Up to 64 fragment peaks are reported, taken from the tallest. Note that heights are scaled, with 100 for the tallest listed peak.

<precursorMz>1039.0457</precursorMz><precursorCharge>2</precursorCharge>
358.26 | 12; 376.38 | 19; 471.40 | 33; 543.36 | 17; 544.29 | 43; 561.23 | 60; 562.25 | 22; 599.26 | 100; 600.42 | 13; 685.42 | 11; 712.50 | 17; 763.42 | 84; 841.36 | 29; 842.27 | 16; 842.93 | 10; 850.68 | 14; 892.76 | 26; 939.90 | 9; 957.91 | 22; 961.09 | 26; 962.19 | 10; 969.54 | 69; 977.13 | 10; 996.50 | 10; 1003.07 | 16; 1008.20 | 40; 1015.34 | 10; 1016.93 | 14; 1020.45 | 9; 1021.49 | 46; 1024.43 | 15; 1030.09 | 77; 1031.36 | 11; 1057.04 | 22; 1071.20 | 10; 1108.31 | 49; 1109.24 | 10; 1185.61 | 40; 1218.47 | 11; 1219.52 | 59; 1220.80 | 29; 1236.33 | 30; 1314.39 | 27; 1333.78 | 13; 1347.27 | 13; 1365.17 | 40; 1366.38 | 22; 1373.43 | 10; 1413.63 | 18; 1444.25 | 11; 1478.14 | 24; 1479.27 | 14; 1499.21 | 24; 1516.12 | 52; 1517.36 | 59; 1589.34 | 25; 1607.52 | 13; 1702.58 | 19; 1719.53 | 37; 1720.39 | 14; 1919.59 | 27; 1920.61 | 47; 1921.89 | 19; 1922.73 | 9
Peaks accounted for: 376.38 is y1 +K[TMT6plex], 561.23 is y3 +QG, 763.42 is y5 +SD, 1021.49 is y7 +EE, 1108.31 is y8 +S, 1236.33 is y9 +Q, 1719.53 is y13, 358.26 is b2 +[TMT6plex]-GA, 471.40 is b3 +L, 599.26 is b4 +Q, 712.50 is b5 +I, 841.36 is b6 +E, 969.54 is b7 +Q, 1185.61 is b9 +SE, 1314.39 is b10 +E, 543.36 is y3-H2O, 1218.47 is y9-H2O, 1030.09 is prec-H2O 2+, 562.25 is y3 13C, 600.42 is b4 13C, 842.27 is b6 13C, 1109.24 is y8 13C, 1720.39 is y13 13C
Likeliest peptide: [TMT6plex]-GALQIEQSEESDQGK[TMT6plex]
Assignment confidence: 0.99
Next best: nothing close
Mods: a TMT 6/10/11-plex tag on the N-terminus and a TMT 6/10/11-plex tag on K15
Formula: C81[13C]8H147N21[15N]2O33
Theoretical neutral mass: 2076.0741 Da
Explained intensity: 48%
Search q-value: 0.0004
Neutral mass: 2076.077 Da
Residues whose order the peaks leave open: G1-A2, S11-D12, Q13-G14

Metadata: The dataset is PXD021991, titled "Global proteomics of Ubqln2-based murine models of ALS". Organisms in this study: Homo sapiens and Mus musculus. Recorded for this sample: material: hippocampus; tmt channels: Ubqln2 knockout and wild type littermates mixed; method: TMT10-plex SPS-MS3, Orbitrap Fusion; fraction: 9. The proteins underwent trypsin digestion. Fragmentation mode: CID. MS2 resolution: low (0.5 m/z tolerance).